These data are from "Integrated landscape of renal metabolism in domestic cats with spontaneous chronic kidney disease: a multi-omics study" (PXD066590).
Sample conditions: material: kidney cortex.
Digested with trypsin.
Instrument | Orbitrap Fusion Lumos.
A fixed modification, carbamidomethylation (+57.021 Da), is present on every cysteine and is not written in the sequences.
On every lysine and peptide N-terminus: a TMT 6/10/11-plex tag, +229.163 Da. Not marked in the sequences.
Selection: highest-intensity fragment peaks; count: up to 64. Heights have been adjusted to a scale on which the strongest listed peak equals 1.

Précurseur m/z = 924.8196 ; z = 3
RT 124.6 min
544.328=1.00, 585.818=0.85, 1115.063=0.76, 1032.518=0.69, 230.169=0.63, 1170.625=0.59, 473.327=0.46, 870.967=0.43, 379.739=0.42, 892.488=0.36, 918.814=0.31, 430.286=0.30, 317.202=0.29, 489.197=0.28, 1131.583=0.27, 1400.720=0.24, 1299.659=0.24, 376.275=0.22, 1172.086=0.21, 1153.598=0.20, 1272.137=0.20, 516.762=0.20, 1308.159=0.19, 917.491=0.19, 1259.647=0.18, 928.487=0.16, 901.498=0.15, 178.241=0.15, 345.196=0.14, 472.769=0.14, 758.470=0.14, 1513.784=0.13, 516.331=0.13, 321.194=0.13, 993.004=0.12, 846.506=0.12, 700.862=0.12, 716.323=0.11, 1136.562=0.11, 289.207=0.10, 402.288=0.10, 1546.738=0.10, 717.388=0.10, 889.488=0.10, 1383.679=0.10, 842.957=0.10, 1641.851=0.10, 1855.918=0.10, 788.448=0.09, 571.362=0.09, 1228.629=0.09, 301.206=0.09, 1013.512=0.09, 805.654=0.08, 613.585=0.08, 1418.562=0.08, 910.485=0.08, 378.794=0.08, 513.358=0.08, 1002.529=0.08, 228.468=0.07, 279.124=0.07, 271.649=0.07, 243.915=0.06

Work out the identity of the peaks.
y1+ +K 376.275 | y2+ +P 473.327 | y4+ +RE 758.470 | y4++ 379.739 | y6++ +AD 472.769 | y8+ +PE 1170.625 | y8++ 585.818 | y10+ +TE 1400.720 | y10++ 700.862 | y12+ +QI 1641.851 | y13++ +V 870.967 | y14++ +D 928.487 | y15++ +E 993.004 | y17++ +PF 1115.063 | y18++ +N 1172.086 | y19++ +L 1228.629 | b1+ +S 317.202 | b2+ +L 430.286 | b3+ +N 544.328 | b5+ +PF 788.448 | b6+ +E 917.491 | b7+ +D 1032.518 | b8+ +V 1131.583 | b9+ +Q 1259.647 | y8-NH3+ 1153.598 | a1+ 289.207 | a2+ 402.288 | a3+ 516.331 | parent-H2O+++ 918.814 | internal PFED 489.197 | internal PFEDVQ 716.323 | cleaved tag 230.169

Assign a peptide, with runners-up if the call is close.
  SLNPFEDVQITEPEADREPK: 0.99

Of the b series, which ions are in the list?
b1, b2, b3, b5, b6, b7, b8 and b9.